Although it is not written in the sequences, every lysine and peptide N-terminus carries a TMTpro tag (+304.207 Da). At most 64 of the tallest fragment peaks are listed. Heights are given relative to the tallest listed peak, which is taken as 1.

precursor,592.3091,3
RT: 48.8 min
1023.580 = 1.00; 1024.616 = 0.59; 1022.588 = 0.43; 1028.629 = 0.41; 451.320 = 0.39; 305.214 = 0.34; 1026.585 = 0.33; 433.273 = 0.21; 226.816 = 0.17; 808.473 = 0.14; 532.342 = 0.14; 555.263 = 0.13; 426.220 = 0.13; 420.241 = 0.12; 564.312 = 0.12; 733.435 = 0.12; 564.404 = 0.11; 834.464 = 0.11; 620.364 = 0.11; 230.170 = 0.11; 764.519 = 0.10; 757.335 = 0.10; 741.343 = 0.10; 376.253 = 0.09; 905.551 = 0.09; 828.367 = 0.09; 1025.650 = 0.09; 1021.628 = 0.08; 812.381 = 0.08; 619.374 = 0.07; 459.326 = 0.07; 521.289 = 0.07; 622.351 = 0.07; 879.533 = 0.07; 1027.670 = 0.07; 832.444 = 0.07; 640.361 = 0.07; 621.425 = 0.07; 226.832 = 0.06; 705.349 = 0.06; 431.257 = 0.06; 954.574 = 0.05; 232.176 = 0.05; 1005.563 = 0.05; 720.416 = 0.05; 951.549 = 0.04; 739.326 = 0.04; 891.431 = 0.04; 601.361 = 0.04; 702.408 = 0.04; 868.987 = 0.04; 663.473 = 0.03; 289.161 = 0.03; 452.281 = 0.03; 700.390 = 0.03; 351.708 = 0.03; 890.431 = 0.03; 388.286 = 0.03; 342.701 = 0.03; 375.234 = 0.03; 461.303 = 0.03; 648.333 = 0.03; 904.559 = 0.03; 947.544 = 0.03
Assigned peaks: 289.161 = y2+, 426.220 = y3+, 555.263 = y4+, 757.335 = y5+, 828.367 = y6+, 433.273 = b1+, 532.342 = b2+, 619.374 = b3+, 720.416 = b4+, 834.464 = b5+, 947.544 = b6+, 739.326 = y5-H2O+, 601.361 = b3-H2O+, 702.408 = b4-H2O+, 305.214 = cleaved tag
ID: QVSTNLAW[Oxidation]EHNR, probability 0.75; else something unlisted, probability 0.25
Measured neutral mass: 1773.905 Da

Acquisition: The protease here was trypsin. Instrument for these spectra: Orbitrap Fusion Lumos.